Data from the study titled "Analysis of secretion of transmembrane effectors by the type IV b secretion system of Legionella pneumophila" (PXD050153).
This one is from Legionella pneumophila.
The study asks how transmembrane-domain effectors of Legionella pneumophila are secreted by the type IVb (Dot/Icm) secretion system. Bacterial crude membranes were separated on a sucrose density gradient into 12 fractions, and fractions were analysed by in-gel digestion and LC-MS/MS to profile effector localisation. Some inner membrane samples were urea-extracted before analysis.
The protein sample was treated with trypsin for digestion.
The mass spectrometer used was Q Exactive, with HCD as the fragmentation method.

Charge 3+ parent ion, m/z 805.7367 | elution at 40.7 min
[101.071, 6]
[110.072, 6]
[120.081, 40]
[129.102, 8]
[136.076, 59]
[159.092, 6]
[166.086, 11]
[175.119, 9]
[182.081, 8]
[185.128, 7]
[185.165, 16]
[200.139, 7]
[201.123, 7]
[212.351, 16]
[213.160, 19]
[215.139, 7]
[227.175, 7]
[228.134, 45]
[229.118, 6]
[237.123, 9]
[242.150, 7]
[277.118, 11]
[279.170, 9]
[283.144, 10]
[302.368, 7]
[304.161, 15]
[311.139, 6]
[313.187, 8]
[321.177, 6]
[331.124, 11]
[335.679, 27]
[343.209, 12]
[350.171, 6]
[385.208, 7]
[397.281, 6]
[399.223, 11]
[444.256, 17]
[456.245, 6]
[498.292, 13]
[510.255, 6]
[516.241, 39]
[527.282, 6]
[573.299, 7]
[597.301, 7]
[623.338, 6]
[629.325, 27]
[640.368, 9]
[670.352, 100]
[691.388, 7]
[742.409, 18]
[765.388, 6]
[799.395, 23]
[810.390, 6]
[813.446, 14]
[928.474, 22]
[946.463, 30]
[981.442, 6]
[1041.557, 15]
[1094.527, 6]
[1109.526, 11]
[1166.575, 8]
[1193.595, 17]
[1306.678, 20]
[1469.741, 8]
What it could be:
#1 VLINNHPEFELYFEPETPAR (99%)
Formula: C112H163N27O33 | Calculated monoisotopic mass: 2414.1907 Da | Bonds covered: 11 of 19 | Observed mass: 2414.188 Da | Stretches of unproven order: V1-L2, I3-H6, P7-E10, P18-A19
Assignments:
110.072 → H immonium
120.081 → F immonium
136.076 → Y immonium
175.119 → y1+
185.165 → a2+
200.139 → IN-CO internal
213.160 → b2+
227.175 → LI internal
228.134 → IN internal
277.118 → EF internal
283.144 → YF-CO internal
311.139 → YF internal
335.679 → y6++
343.209 → y3+
444.256 → y4+
573.299 → y5+
597.301 → b10++
670.352 → y6+
691.388 → b6+
799.395 → y7+
946.463 → y8+
1109.526 → y9+
1193.595 → b10+
1306.678 → b11+
1469.741 → b12+